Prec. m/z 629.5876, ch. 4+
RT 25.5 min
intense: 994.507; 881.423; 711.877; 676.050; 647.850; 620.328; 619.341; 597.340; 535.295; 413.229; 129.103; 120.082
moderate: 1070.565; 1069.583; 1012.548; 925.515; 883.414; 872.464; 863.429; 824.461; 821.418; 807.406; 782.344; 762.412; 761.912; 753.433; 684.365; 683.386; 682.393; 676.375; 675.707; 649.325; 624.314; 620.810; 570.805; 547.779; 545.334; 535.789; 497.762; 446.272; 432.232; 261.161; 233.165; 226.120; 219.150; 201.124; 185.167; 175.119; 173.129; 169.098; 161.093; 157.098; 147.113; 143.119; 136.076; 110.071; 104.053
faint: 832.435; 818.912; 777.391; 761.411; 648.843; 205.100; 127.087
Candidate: MTPTHDVVIVGAGPAGSTAAHVLASR (prob. 99%)
Chemical formula: C108H179N33O34S; Precursor error: +7.9 ppm; Explained intensity: 54%; Bond coverage: 16 of 25; Neutral mass: 2514.321 Da; Residues whose order the peaks leave open: M1-V7, G11-A12, L23-S25
Peak identities:
175.119	y(1)
446.272	y(4)
545.334	y(5)
682.393	y(6)
753.433	y(7)
824.461	y(8)
925.515	y(9)
1012.548	y(10)
1069.583	y(11)
535.295	y(11)++
570.805	y(12)++
619.341	y(13)++
413.229	y(13)+++
647.850	y(14)++
432.232	y(14)+++
711.877	y(16)++
761.411	y(17)++
782.344	b(7)
881.423	b(8)
994.507	b(9)
497.762	b(9)++
205.100	a(2)
129.103	int VG-CO
157.098	int VG
169.098	int PA
226.120	int AGP
104.053	M immonium
110.071	H immonium
761.912	y(17)++ isotope
762.412	y(17)++ 2nd isotope

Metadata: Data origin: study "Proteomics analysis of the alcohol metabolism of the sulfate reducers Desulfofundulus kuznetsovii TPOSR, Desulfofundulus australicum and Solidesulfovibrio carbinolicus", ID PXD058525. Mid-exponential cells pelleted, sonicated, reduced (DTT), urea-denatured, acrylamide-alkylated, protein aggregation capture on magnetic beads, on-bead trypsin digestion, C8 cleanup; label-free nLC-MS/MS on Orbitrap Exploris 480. The proteins were cleaved with trypsin. How were the spectra acquired? On Orbitrap Exploris 480, using HCD.